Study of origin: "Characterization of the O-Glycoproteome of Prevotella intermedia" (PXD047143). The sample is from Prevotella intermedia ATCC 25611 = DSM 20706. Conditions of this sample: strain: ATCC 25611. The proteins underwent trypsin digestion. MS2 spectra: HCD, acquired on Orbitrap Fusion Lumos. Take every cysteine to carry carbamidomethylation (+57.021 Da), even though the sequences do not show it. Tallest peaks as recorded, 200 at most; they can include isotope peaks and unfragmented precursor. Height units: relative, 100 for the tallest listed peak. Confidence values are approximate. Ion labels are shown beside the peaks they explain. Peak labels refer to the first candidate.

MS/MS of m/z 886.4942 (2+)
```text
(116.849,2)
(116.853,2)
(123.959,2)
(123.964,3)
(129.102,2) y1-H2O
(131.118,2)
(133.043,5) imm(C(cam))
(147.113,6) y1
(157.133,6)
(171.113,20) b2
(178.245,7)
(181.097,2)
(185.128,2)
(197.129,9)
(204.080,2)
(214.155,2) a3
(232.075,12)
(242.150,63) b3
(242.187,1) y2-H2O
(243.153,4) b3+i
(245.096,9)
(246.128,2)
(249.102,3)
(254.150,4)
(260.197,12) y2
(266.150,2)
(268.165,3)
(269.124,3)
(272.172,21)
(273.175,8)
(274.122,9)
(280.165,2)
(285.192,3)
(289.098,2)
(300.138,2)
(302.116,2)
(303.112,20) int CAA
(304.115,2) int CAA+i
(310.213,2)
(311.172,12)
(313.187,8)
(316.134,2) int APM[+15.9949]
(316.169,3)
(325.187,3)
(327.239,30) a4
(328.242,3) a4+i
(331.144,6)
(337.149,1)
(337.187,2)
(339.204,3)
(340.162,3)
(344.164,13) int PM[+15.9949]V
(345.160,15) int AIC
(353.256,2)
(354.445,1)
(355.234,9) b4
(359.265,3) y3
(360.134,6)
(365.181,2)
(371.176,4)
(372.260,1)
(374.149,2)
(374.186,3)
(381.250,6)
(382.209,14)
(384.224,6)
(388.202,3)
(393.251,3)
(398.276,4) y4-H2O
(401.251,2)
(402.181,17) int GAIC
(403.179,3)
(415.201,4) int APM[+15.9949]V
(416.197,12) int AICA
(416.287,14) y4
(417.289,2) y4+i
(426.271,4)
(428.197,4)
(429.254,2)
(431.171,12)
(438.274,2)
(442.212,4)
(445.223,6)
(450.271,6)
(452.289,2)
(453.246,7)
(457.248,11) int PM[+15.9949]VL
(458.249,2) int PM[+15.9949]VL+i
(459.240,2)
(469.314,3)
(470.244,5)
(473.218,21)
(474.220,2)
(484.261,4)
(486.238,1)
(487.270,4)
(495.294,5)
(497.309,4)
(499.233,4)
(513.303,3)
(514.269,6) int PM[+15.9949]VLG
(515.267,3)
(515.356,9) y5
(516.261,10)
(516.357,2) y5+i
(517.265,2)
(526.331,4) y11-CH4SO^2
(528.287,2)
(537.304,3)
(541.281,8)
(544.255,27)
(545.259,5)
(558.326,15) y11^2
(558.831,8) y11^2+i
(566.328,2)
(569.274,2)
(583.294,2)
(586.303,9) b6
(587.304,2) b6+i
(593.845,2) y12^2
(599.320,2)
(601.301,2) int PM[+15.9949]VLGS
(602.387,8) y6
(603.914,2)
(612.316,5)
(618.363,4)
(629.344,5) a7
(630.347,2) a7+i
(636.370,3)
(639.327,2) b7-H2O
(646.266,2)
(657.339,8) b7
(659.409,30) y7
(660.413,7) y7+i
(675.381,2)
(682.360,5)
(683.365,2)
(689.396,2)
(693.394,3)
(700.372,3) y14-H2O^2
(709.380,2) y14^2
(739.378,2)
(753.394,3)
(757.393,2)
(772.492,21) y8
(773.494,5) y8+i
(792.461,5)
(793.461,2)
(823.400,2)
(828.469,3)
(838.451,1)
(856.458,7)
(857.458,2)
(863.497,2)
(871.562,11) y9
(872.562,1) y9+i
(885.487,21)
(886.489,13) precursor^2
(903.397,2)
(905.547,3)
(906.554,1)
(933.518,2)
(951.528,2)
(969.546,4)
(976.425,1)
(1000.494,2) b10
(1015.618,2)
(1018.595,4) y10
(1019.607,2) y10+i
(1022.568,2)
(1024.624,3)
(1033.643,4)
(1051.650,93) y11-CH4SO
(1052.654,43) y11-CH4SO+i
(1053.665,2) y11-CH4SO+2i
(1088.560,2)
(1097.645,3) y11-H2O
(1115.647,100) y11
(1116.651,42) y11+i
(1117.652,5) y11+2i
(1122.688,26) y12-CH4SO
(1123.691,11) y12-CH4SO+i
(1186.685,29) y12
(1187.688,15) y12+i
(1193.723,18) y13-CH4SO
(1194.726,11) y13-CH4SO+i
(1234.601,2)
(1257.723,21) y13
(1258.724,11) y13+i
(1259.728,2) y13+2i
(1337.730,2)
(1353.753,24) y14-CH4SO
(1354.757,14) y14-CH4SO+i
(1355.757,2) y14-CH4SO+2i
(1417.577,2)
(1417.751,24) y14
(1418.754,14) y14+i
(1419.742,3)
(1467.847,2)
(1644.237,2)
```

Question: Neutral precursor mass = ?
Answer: 1770.974 Da [(m/z − 1.00728) × 2].

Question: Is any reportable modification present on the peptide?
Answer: Yes, the peptide carries oxidation on M9.

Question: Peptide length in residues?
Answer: Number of residues: 18.

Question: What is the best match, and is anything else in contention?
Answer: LGAICAAPM[+15.9949]VLGSVGVLK, probability 99%

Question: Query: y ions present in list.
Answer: y1, y2, y3, y4, y5, y6, y7, y8, y9, y10, y11, y12, y13 and y14.